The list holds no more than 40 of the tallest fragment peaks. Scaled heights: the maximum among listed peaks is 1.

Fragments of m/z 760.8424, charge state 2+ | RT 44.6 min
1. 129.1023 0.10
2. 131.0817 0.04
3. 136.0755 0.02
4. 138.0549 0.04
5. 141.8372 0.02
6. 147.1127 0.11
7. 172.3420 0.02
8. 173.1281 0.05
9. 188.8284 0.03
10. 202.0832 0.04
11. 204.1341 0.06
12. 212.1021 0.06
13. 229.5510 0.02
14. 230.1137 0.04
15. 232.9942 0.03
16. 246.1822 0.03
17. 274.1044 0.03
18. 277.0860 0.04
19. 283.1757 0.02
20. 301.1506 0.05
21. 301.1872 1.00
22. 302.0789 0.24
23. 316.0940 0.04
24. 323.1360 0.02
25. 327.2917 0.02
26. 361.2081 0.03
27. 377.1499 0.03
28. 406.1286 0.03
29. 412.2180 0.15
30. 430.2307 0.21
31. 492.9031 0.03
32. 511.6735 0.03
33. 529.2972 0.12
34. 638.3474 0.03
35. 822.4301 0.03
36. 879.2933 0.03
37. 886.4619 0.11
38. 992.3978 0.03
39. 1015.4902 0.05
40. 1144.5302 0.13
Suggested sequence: ASAM(+15.99)EEDEIVEPGK, probability 0.99
PTMs: oxidation on M4 | Calculated monoisotopic mass: 1519.6712 Da | Mass error: -0.6 ppm | Matched intensity: 73% | Backbone bonds with an ion: 10 of 13 | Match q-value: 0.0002 | Observed mass: 1519.670 Da | Residues whose order the peaks leave open: A1-A3, D7-E8
Identified fragments: 301.1872 [y(3)], 430.2307 [y(4)], 412.2180 [y(4)-H2O], 1144.5302 [y(10)], 529.2972 [y(5)], 147.1127 [y(1)], 886.4619 [y(8)], 129.1023 [y(1)-H2O], 204.1341 [y(2)], 212.1021 [b(3)-H2O], 1015.4902 [y(9)], 131.0817 [a(2)], 230.1137 [b(3)], 277.0860 [int. M(+15.99)E], 377.1499 [b(4)], 992.3978 [b(9)], 406.1286 [int. M(+15.99)EE], 879.2933 [b(8)], 283.1757 [y(3)-H2O]

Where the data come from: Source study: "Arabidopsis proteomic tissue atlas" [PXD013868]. Sample from Arabidopsis thaliana. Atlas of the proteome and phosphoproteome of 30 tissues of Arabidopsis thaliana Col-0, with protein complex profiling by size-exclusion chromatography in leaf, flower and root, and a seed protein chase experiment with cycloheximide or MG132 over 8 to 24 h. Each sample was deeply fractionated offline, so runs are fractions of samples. Experimental condition: strain: Columbia-0; genotype: wild type. The digest was prepared with trypsin. Fragmentation: HCD; instrument: Q Exactive HF.